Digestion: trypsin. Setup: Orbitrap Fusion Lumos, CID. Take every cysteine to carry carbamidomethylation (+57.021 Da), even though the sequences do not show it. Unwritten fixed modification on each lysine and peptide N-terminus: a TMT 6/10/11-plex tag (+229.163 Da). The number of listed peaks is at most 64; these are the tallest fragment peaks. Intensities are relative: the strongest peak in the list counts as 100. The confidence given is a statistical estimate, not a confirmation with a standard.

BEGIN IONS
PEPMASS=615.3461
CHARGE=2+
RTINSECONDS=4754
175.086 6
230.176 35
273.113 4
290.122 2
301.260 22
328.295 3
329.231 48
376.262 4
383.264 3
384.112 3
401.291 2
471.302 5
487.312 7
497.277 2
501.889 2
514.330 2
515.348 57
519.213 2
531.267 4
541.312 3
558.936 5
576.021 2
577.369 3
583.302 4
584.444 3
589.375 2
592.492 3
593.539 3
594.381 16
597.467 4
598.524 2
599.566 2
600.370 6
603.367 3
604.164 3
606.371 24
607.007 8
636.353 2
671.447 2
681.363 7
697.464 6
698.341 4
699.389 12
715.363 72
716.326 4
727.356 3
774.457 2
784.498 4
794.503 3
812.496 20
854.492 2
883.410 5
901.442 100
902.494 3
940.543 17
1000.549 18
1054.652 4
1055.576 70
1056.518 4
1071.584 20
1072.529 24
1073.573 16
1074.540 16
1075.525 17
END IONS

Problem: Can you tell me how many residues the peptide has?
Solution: The peptide has 8 residues.

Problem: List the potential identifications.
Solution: {"VWPSLQDR": "almost certain"}

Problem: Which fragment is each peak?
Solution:
- 901.442: y7
- 715.363: y6
- 1055.576: b7
- 329.231: b1
- 812.496: b5
- 940.543: b6
- 594.381: b3-18
- 699.389: b4
- 487.312: a2
- 681.363: b4-18
- 883.410: y7-18
- 531.267: y4
- 698.341: y6-17
- 273.113: y2-17
- 794.503: b5-18